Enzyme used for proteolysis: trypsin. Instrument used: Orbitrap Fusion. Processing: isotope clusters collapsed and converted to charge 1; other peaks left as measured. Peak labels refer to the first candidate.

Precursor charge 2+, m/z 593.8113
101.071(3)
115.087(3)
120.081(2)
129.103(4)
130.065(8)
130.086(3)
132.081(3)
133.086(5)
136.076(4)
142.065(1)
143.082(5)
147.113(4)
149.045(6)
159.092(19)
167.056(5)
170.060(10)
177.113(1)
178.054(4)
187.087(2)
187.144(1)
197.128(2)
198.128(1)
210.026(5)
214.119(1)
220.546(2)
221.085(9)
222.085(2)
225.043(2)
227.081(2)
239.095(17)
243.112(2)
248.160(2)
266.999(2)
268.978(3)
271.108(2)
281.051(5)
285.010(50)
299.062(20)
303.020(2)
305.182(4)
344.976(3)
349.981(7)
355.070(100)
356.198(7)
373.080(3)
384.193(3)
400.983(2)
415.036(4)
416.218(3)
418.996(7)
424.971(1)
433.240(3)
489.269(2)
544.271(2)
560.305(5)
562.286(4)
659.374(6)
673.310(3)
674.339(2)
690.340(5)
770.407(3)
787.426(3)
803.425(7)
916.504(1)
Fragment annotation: 101.071: Q immonium, 115.087: a2+, 129.103: y1-H2O+, 130.086: y1-NH3+, 143.082: b2+, 147.113: y1+, 159.092: W immonium, 214.119: b3+, 489.269: y4+, 560.305: y5+, 659.374: y6+, 770.407: y7-NH3+, 787.426: y7+
Top hit: AAAWQVADNLK
Certainty: 90%
Modifications: none | Molecular formula: C53H83N15O16 | Error: -5.2 ppm | Explained intensity: 15% | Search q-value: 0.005 | Residues whose order the peaks leave open: D8-L10